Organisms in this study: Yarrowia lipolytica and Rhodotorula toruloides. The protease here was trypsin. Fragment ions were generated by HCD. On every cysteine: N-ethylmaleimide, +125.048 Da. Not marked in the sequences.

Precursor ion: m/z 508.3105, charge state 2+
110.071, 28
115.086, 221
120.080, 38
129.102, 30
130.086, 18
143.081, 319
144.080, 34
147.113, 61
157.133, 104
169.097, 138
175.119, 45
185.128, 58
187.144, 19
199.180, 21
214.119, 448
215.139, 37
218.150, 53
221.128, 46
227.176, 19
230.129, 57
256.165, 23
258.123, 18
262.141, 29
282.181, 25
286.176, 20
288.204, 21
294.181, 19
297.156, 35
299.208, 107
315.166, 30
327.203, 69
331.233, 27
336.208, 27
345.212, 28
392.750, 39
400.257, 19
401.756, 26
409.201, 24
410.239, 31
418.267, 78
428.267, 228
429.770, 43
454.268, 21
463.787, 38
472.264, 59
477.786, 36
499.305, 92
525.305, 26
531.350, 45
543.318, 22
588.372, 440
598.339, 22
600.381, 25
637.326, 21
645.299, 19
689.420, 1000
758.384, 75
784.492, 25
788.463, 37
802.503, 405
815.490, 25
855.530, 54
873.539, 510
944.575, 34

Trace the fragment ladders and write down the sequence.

In neutral form, the 2+ precursor at m/z 508.3105 has a mass of 1014.606 Da.

y series read C-terminus first; origin at water plus a proton (19.018):
y1 147.113: +128.095 = K
y2 218.150: +71.037 = A
y3 331.233: +113.083 = L/I
y4 418.267: +87.034 = S
y5 531.350: +113.083 = L/I
y6 588.372: +57.022 = G
y7 689.420: +101.048 = T
y8 802.503: +113.083 = L/I
y9 873.539: +71.036 = A
y10 944.575: +71.036 = A
Step from the last y ion to MH+: 71.04 = A

b ladder, read from the N-terminal end, beginning with a proton (1.007):
b2 143.081: +142.074 = perhaps A + A
b3 214.119: +71.038 = A
b4 327.203: +113.084 = L/I

The peptide matched here is AAALTGLSLAK; its mass is calculated as 1014.607 Da. The ladders do not distinguish L from I.

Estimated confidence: 0.99
Ion assignments: 115.086 a2, 129.102 y1-H2O, 130.086 y1-NH3, 143.081 b2, 147.113 y1, 157.133 AL-CO internal, 185.128 AL internal, 187.144 LT-CO internal, 214.119 b3, 215.139 LT internal, 218.150 y2, 256.165 AAL internal, 286.176 y6-NH3^2+, 299.208 a4, 327.203 b4, 331.233 y3, 336.208 y7-H2O^2+, 345.212 y7^2+, 392.750 y8-H2O^2+, 400.257 y4-H2O, 401.756 y8^2+, 410.239 b5-H2O, 418.267 y4, 428.267 y9-H2O^2+, 463.787 y10-H2O^2+, 499.305 precursor-H2O^2+, 531.350 y5, 588.372 y6, 689.420 y7, 784.492 y8-H2O, 802.503 y8, 855.530 y9-H2O, 873.539 y9, 944.575 y10